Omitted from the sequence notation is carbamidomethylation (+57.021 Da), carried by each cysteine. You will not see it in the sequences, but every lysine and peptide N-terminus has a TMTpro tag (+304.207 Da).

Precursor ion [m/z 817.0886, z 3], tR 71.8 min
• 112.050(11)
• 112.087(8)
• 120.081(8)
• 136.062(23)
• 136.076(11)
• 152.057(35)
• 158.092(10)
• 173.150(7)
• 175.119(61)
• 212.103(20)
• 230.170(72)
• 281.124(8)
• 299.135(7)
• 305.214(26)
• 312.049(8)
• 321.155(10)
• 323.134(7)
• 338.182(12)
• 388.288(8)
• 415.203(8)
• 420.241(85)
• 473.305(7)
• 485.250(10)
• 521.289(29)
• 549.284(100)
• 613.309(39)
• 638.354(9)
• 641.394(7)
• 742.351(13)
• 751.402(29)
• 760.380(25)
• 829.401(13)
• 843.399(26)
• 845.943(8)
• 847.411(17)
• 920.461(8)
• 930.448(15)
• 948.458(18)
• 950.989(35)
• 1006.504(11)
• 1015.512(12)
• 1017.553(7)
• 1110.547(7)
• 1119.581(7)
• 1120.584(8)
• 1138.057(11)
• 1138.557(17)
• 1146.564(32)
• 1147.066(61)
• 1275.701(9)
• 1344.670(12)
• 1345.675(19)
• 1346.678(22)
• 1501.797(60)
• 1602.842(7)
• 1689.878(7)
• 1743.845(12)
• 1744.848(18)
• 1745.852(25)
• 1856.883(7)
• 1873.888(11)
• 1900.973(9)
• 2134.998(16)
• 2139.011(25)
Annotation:
mz,ion
175.119,y_1
338.182,y_2
485.250,y_3
613.309,y_4
742.351,y_5
843.399,y_6
1275.701,y_7
638.354,y_7^2
1501.797,y_9
751.402,y_9^2
1602.842,y_10
1689.878,y_11
1900.973,y_13
950.989,y_13^2
1015.512,y_14^2
420.241,b_1
549.284,b_2
760.380,b_4
847.411,b_5
948.458,b_6
158.092,y_1-NH3
321.155,y_2-NH3
1006.504,y_14-H2O^2
829.401,b_5-H2O
930.448,b_6-H2O
845.943,b_10-NH3^2
521.289,a_2
920.461,a_6
212.103,PN internal
281.124,PNS-H2O internal
299.135,PNS internal
1017.553,PEKTEQ internal
112.087,R-NH3 immonium
120.081,F immonium
136.076,Y immonium
305.214,cleaved tag
Peptide: DEPNSTPEKTEQFYR
P(correct): 0.99
Modifications: only the fixed ones
Theoretical neutral mass: 2448.2418 Da
Precursor error: +0.9 ppm
Intensity explained: 61%
Bond coverage: 12 of 14
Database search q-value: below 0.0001
Protein match: Ribosomal L1 domain-containing protein 1 (RSL1D1, O76021)
Residues: 101-115
Organism: Homo sapiens
Observed mass: 2448.244 Da
Residues the ladder does not order: P3-N4, P7-E8

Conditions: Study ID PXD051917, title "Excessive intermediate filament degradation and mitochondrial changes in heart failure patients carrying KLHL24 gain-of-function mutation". This one is from Homo sapiens. The proteins were cleaved with trypsin. The instrument was Orbitrap Exploris 480, and the fragmentation method was HCD.